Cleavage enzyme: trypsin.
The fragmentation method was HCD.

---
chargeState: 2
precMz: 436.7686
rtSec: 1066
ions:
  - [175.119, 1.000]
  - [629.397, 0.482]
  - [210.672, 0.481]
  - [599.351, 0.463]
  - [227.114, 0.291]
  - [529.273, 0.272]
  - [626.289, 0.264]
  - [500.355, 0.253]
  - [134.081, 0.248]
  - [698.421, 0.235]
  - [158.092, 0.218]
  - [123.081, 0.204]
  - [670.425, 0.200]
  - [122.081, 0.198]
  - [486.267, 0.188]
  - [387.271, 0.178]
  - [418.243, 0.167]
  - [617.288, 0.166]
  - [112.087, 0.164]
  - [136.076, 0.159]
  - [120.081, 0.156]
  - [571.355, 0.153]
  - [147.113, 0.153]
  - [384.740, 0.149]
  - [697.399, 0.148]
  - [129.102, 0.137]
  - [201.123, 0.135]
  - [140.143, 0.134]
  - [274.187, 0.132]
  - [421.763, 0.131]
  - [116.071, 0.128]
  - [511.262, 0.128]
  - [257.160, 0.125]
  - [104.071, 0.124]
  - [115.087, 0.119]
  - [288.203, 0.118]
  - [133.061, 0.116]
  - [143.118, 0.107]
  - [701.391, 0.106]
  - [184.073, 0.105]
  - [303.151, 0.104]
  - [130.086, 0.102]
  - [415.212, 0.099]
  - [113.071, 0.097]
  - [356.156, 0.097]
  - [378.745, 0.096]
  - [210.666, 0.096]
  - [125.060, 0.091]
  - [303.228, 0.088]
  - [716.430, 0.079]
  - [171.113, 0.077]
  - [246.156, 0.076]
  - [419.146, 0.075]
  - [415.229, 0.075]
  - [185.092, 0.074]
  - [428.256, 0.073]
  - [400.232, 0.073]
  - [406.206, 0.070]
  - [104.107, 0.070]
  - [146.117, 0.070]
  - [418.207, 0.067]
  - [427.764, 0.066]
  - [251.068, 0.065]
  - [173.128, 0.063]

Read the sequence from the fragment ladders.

The precursor has m/z 436.7686 and charge 2+, which gives a neutral mass of 871.523 Da.

Take water plus a proton (19.018) as the start and read the y series from the C-terminus:
y1 175.119: +156.101 = R
y2 274.187: +99.068 = V
y3 387.271: +113.084 = L/I
y4 500.355: +113.084 = L/I
y5 629.397: +129.042 = E
Step from the final y ion to the whole peptide (MH+): 243.13 = possibly D + K, or R + S (order not shown)

Here is the b series, read from the N-terminus and starting from a proton (1.007):
b(n) 486.267: +485.260 = a gap, left open
b(n) 599.351: +113.084 = L/I
b(n) 698.421: +99.070 = V
From the last b ion up to MH+ less water: 156.10 = R

So far the sequence reads [gap 243.13]ELLVR, with masses in place of the unread parts. L is written for L/I.

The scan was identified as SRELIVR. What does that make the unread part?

243.13: SR, 243.133 by calculation
Total: 871.524 Da calculated, 871.523 Da from the precursor.

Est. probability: 99%
Annotation:
175.119	y1
274.187	y2
387.271	y3
500.355	y4
629.397	y5
486.267	b4
599.351	b5
698.421	b6
158.092	y1-NH3
257.160	y2-NH3
384.740	y6-NH3++
227.114	b2-NH3
356.156	b3-NH3
571.355	a5
670.425	a6
427.764	prec-H2O++
428.256	prec-NH3++
112.087	Imm-R-NH3